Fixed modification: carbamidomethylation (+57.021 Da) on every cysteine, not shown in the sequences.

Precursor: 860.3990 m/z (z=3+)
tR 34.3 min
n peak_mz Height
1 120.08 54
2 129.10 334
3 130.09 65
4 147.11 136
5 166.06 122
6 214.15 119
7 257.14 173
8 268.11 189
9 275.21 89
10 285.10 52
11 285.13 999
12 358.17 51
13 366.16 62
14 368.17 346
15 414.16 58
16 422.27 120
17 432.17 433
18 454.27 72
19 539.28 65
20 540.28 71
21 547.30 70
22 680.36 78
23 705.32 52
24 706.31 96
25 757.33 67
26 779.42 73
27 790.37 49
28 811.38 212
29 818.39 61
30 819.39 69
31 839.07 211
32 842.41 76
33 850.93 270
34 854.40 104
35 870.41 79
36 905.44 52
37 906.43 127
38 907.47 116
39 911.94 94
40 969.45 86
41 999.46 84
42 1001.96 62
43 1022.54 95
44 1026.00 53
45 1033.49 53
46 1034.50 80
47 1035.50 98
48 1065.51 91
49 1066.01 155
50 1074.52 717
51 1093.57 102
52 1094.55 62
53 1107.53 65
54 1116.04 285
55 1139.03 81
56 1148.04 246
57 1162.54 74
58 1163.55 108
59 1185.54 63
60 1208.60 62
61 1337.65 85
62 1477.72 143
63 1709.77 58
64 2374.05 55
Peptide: FHM[Oxidation]PIDLENEEDADKVEEFKK (prob. 90%)
Formula: C113H171N27O40S | Calculated mass: 2578.1897 Da | Error: -5.6 ppm | Backbone bonds with an ion: 18 of 20 | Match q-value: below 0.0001 | Species: Caenorhabditis elegans | Order taken from the database: N9-E10
Peak identities:
mz,ion
120.08,Imm-F
129.10,y1-H2O
130.09,y1-NH3
147.11,y1
257.14,a2
275.21,y2
285.10,internal HM[Oxidation]
285.13,b2
368.17,b3-CH4SO
414.16,b3-H2O
422.27,y3
432.17,b3
454.27,y7^2
547.30,y9^2
680.36,y5
757.33,b6
779.42,y6
811.38,y20^3
839.07,precursor-CH4SO^3
854.40,precursor-H2O^3
870.41,b7
911.94,y15^2
969.45,y16^2
999.46,b8
1022.54,y8
1026.00,y17^2
1065.51,y18-H2O^2
1066.01,y18-NH3^2
1074.52,y18^2
1093.57,y9
1139.03,y19-H2O^2
1148.04,y19^2
1208.60,y10
1337.65,y11
1709.77,y14

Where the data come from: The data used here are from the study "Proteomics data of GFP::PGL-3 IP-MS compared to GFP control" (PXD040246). Origin (species): Caenorhabditis elegans. Sample details: material: embryos; treatment: heat stress (26 °C); extract: GFP-Trap immunoprecipitation. The digest was prepared with trypsin. Recorded with HCD fragmentation (instrument: Orbitrap Exploris 480).